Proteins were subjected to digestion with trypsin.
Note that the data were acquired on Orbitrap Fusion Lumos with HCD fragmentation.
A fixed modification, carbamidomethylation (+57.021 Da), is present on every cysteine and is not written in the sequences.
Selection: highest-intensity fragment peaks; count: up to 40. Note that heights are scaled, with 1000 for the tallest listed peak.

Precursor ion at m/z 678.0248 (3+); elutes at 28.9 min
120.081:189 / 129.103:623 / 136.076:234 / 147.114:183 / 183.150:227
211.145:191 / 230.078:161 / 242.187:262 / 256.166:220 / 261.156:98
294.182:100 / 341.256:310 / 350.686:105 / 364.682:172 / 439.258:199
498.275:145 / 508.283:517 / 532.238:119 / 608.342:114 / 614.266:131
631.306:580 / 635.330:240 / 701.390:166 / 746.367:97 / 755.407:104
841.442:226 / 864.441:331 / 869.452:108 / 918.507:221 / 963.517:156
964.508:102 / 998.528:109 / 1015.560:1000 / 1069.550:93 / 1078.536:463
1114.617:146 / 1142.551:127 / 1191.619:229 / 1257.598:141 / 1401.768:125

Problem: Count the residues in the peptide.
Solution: Residue count: 18.

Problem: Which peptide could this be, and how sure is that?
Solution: SSKDNVPLIDVTQHGFFK
Confidence: secure, 99%

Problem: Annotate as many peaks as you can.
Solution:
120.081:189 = immonium F / 129.103:623 = y1-H2O / 136.076:234 = ? / 147.114:183 = y1 / 183.150:227 = internal PL-CO
211.145:191 = internal PL / 230.078:161 = internal DN / 242.187:262 = ? / 256.166:220 = ? / 261.156:98 = ?
294.182:100 = y2 / 341.256:310 = ? / 350.686:105 = ? / 364.682:172 = b7++ / 439.258:199 = internal PLID
498.275:145 = y4 / 508.283:517 = ? / 532.238:119 = b5 / 608.342:114 = ? / 614.266:131 = ?
631.306:580 = b6 / 635.330:240 = y5 / 701.390:166 = y12++ / 746.367:97 = y6-NH3 / 755.407:104 = ?
841.442:226 = b8 / 864.441:331 = y7 / 869.452:108 = ? / 918.507:221 = ? / 963.517:156 = y8
964.508:102 = y17-NH3++ / 998.528:109 = ? / 1015.560:1000 = ? / 1069.550:93 = b10 / 1078.536:463 = y9
1114.617:146 = ? / 1142.551:127 = ? / 1191.619:229 = y10 / 1257.598:141 = ? / 1401.768:125 = y12
Probably co-isolated: VDGSENFSLFGGK, charge 2, m/z 678.83; its peaks: y3 261.156, y6 608.342, y7 755.407, y8 869.452, y11 1142.551